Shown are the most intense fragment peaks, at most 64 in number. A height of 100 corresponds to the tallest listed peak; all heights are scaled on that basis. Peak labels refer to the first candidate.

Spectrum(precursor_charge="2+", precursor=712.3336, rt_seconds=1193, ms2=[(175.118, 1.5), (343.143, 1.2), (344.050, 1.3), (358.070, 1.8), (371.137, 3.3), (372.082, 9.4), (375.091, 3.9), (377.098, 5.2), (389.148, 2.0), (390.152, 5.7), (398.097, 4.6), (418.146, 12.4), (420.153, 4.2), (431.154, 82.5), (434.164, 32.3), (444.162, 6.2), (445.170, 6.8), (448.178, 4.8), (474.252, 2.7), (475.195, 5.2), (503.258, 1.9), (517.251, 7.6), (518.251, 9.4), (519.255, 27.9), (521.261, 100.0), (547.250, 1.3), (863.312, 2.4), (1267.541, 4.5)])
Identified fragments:
175.118: y1 +R
547.250: y4 +EEN
Candidate peptides: {"(tmtpro)-EGEEQEENR": "highly likely"}
Formula: C50[13C]7H91N15[15N]2O25
Theoretical neutral mass: 1422.6548 Da
Matched intensity: 1%
Bond coverage: 2 of 8
Source protein: DNA (cytosine-5)-methyltransferase 3A (Dnmt3a, O88508)
Residues: 22-30
Precursor neutral mass: 1422.653 Da
Order not fixed by the main ion series: E1-Q5, E6-N8

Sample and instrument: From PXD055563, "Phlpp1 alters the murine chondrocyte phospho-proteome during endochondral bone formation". Sample source (organism): Mus musculus. Conditions of this sample: material: chondrocytes; extract: total protein (unenriched); fraction: 02. Enzyme: trypsin. Measured on Orbitrap Fusion Lumos.